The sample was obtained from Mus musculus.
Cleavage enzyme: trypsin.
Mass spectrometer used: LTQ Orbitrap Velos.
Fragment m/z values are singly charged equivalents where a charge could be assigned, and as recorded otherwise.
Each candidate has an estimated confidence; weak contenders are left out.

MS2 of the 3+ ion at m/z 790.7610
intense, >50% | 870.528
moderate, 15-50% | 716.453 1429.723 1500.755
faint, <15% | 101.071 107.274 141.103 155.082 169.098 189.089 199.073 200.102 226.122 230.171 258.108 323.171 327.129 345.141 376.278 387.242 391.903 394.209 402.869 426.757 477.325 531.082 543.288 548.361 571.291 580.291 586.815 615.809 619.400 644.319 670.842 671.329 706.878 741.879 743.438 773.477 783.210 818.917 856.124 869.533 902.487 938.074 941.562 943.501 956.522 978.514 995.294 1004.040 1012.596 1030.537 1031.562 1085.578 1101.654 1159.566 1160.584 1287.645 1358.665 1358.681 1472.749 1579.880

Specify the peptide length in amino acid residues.
A total of 19 residues.

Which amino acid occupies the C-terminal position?
Lysine, written K.

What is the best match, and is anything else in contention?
{"DTQAEK(+229.16)QEQAAAPGPAATK(+229.16)": 0.99}

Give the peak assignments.
y7 at 870.528 | b12 at 1500.755 | y5 at 716.453 | b11 at 1429.723 | y3 at 548.361 | y6 at 773.477 | y8 at 941.562 | y2 at 477.325 | b10 at 1358.681 | y9 at 1012.596 | Imm-Q at 101.071 | y1 at 376.278 | y6^2 at 387.242 | b8 at 1159.566 | b10-H2O^2 at 670.842 | b3 at 345.141 | b9^2 at 644.319 | y4 at 619.400 | b8^2 at 580.291 | int. PG at 155.082 | int. APGP at 323.171 | b6 at 902.487 | b9 at 1287.645 | int. PGPAA at 394.209 | int. AP-CO at 141.103 | cleaved tag at 230.171 | b7 at 1030.537 | int. QA at 200.102 | b3-H2O at 327.129 | b2-H2O at 199.073 | b10-NH3^2 at 671.329 | int. AP at 169.098 | int. APG at 226.122 | y7-H2O^2 at 426.757 | b8-H2O^2 at 571.291 | b14-H2O^2 at 818.917 | int. QE at 258.108 | b12-H2O^2 at 741.879 | a2 at 189.089